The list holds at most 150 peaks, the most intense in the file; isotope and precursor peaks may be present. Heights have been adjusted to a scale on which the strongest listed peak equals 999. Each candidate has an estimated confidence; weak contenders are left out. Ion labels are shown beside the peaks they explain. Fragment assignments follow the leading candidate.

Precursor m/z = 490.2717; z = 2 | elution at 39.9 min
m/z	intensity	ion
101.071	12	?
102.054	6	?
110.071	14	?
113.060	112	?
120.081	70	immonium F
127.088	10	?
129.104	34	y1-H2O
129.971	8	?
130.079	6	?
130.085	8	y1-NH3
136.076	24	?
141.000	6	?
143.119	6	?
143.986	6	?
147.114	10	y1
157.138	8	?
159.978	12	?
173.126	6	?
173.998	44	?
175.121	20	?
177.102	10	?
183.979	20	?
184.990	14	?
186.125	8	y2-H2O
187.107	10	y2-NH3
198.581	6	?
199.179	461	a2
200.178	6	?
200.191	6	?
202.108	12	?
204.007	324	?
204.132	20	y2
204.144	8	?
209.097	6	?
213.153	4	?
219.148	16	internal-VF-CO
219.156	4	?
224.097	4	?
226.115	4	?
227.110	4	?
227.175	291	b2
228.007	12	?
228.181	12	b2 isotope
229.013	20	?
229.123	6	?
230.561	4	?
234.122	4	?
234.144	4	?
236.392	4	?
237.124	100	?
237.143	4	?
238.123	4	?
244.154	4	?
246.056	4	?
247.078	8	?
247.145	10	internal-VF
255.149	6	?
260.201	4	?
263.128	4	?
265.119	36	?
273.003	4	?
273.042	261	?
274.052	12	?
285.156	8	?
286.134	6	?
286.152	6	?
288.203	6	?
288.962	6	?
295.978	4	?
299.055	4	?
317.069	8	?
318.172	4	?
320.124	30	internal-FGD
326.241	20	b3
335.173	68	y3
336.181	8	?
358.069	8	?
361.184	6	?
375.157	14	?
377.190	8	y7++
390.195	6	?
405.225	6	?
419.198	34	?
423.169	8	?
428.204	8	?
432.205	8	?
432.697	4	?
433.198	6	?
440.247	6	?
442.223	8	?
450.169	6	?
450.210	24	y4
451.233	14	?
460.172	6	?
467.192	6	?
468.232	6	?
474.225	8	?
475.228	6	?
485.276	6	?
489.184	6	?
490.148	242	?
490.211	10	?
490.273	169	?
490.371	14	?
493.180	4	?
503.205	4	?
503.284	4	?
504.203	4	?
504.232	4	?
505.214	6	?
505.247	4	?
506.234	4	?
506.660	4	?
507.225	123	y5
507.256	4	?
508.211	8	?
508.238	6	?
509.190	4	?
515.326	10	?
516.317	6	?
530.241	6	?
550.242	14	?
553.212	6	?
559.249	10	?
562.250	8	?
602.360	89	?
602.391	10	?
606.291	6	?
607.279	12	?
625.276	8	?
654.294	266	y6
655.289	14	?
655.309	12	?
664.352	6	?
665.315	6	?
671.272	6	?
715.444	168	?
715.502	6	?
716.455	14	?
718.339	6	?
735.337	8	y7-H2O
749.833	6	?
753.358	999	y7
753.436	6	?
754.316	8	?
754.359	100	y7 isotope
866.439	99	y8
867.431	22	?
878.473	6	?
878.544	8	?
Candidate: IIVFGDMGK
Certainty: 99%
Alternatives: -
Theoretical neutral mass: 978.5208 Da
Mass error: +8.2 ppm
Backbone bonds with an ion: 8 of 8
Precursor neutral mass: 978.529 Da

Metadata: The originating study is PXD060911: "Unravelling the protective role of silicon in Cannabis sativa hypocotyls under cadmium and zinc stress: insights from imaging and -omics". Sample: Cannabis sativa. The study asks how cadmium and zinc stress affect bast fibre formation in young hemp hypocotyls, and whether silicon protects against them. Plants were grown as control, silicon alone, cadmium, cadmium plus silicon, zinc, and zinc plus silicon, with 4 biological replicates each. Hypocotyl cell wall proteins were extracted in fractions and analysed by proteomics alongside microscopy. About 50 mg hypocotyl lysed (PreOmics iST), homogenized, sequentially extracted into 3 cell wall protein fractions, Bradford quantified, 50 µg digested (iST); nanoLC (Eksigent NanoLC-425) coupled to TripleTOF 6600+. The sample: material: hypocotyl; treatment: cadmium + silicon. Protein digestion was performed with trypsin. Peptides were fragmented with CID and the spectra were recorded on TripleTOF 6600.